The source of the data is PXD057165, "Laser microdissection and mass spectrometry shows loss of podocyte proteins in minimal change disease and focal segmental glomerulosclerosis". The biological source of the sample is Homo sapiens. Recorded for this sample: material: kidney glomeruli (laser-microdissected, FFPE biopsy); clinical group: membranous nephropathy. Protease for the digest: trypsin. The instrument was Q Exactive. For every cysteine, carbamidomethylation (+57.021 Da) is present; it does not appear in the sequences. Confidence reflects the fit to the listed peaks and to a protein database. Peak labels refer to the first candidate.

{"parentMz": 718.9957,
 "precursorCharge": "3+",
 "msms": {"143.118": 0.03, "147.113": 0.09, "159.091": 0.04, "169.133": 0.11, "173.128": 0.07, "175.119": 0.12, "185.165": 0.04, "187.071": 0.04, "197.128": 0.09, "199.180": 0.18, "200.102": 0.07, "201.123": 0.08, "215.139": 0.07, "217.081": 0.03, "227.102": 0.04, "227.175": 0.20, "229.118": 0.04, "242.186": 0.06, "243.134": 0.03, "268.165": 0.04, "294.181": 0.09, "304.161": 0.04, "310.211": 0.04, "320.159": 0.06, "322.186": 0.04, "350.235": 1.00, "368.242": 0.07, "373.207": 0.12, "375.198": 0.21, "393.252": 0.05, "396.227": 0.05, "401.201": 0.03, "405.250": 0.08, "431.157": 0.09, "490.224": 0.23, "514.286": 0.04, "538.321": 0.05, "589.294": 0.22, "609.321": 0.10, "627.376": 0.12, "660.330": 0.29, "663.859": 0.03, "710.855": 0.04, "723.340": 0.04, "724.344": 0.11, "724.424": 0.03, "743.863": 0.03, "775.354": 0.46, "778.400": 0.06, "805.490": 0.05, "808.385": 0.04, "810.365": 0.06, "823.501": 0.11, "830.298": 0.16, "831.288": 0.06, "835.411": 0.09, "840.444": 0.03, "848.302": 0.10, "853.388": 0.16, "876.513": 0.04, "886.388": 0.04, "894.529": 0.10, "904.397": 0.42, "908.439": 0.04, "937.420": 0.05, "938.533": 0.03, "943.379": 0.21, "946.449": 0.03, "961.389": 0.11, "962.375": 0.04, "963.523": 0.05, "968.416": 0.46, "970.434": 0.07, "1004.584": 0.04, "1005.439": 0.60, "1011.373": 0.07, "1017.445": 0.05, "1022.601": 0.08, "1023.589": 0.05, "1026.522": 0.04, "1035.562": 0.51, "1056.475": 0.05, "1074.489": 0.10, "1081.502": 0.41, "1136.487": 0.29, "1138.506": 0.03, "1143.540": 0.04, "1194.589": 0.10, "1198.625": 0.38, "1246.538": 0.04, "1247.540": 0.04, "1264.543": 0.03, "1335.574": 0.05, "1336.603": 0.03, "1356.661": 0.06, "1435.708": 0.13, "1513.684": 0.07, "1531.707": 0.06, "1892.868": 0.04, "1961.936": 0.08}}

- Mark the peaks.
  147.11 [y1 +K], 294.18 [y2 +F], 393.25 [y3 +V], 197.13 [y3²⁺], 609.32 [y5 +SE], 724.34 [y6 +D], 853.39 [y7 +E], 968.42 [y8 +D], 1081.50 [y9 +L], 1194.59 [y10 +L], 431.16 [b4], 848.30 [b9], 961.39 [b10 +L], 1074.49 [b11 +L], 830.30 [b9-H2O], 943.38 [b10-H2O], 1056.48 [b11-H2O]

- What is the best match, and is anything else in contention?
  PSMDSEGGSLLLDEDSEVFK [99%]